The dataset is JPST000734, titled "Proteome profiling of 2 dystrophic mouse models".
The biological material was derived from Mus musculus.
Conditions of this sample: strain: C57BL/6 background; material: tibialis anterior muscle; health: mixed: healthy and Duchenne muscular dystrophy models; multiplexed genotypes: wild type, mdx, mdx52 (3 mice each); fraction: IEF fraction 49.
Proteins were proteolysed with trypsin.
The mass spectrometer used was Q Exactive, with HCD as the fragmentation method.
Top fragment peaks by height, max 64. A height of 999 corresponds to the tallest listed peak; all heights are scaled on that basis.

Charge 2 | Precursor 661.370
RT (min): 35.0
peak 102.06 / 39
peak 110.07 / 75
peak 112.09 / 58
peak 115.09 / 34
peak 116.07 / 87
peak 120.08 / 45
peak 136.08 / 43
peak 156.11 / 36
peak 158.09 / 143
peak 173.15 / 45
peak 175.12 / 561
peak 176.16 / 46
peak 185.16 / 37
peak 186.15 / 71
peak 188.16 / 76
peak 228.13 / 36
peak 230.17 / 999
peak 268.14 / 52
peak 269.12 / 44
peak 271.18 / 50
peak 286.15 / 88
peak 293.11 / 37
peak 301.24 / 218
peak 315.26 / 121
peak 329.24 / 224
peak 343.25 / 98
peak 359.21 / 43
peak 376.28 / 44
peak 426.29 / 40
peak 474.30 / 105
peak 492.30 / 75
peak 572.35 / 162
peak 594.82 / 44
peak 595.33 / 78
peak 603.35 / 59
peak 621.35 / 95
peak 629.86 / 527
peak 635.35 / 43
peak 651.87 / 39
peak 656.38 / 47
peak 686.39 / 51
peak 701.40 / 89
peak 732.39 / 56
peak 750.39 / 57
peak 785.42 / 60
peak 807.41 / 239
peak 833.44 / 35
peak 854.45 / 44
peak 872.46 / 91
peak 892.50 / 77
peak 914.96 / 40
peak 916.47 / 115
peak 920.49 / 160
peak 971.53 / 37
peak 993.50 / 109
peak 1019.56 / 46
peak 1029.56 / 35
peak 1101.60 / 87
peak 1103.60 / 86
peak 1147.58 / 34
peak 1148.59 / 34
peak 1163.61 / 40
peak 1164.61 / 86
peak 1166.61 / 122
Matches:
* [TMT6plex]-VYEEGLVQR (confident, 99%)
Modified residues: a TMT 6/10/11-plex tag on the N-terminus | Theoretical neutral mass: 1320.7241 Da | Intensity explained: 53% | Cleavages seen: 8 of 8 | From protein: Tyrosine-protein phosphatase non-receptor type 3 (Ptpn3, A2ALK8) | Location: 901-909 | Species: Mus musculus | Residues the ladder does not order: none
Labelled peaks: Imm-E = 102.06 | Imm-R-NH3 = 112.09 | Imm-Y = 136.08 | y1-NH3 = 158.09 | y1 = 175.12 | intact tag = 230.17 | y2-NH3 = 286.15 | a1 = 301.24 | b1 = 329.24 | b2 = 492.30 | y5 = 572.35 | b3 = 621.35 | y6 = 701.40 | b4 = 750.39 | b5 = 807.41 | a6 = 892.50 | b6 = 920.49 | y8 = 993.50 | b7 = 1019.56